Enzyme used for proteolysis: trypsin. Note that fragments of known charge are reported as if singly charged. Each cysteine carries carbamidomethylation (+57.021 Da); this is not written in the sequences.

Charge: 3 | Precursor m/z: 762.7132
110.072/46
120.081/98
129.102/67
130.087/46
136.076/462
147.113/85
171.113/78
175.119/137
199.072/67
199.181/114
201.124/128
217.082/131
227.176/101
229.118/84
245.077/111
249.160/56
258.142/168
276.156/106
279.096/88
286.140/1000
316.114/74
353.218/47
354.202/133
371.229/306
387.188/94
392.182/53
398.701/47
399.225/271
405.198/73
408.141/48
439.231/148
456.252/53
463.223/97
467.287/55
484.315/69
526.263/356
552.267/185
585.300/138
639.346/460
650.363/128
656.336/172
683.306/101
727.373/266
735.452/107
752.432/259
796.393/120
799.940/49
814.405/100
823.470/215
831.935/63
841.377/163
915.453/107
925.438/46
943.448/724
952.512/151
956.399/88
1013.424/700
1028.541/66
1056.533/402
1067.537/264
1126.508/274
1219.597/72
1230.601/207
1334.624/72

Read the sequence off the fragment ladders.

The uncharged mass of the precursor at m/z 762.7132 (3+) is 2285.118 Da.

The y ladder begins at 19.018 (water plus a proton) and is read from the C-terminus:
y1 175.119: +156.101 = R
y3 439.231: +264.112 = a gap (could be T + Y, in either order)
y4 526.263: +87.032 = S
y5 639.346: +113.083 = L/I
y6 752.432: +113.086 = L/I
y7 823.470: +71.038 = A
y8 952.512: +129.042 = E
y9 1067.537: +115.025 = D
y10 1230.601: +163.064 = Y
Final y -> MH+: 1055.52 = a stretch of undetermined residues

Reading the b ions from the N-terminus, with a proton (1.007) as the start:
b ion 456.252: +455.245 = a stretch of undetermined residues
b ion 585.300: +129.048 = E
b ion 656.336: +71.036 = A
b ion 727.373: +71.037 = A
b ion 814.405: +87.032 = S
b ion 943.448: +129.043 = E
b ion 1056.533: +113.085 = L/I
b ion 1219.597: +163.064 = Y
b ion 1334.624: +115.027 = D

So far the sequence reads [455.245 Da]EAASELYDEALLS[264.112 Da]R, with masses in place of the unread parts. Leu and Ile weigh the same, so both are written L.

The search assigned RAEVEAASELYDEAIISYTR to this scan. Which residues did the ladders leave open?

- RAEV: calculated 455.249, observed 455.245
- YT: calculated 264.111, observed 264.112
Whole peptide: calculated 2285.118 Da, measured 2285.118.

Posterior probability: 0.99
Peak annotations: Y immonium at 136.076 | y1 at 175.119 | int(SE-H2O) at 199.072 | int(II-CO) at 199.181 | int(IS) at 201.124 | int(SE) at 217.082 | int(II) at 227.176 | int(EV) at 229.118 | int(DE) at 245.077 | int(YD) at 279.096 | int(DEA) at 316.114 | int(LYD) at 392.182 | b8-H2O++ at 398.701 | int(YDE) at 408.141 | y3 at 439.231 | b4 at 456.252 | b9-H2O++ at 463.223 | y4 at 526.263 | b5 at 585.300 | y5 at 639.346 | b6 at 656.336 | b7 at 727.373 | y6 at 752.432 | b8-H2O at 796.393 | b8 at 814.405 | y7 at 823.470 | b17-H2O++ at 915.453 | b9-H2O at 925.438 | b9 at 943.448 | y8 at 952.512 | a10 at 1028.541 | b10 at 1056.533 | y9 at 1067.537 | b11 at 1219.597 | y10 at 1230.601 | b12 at 1334.624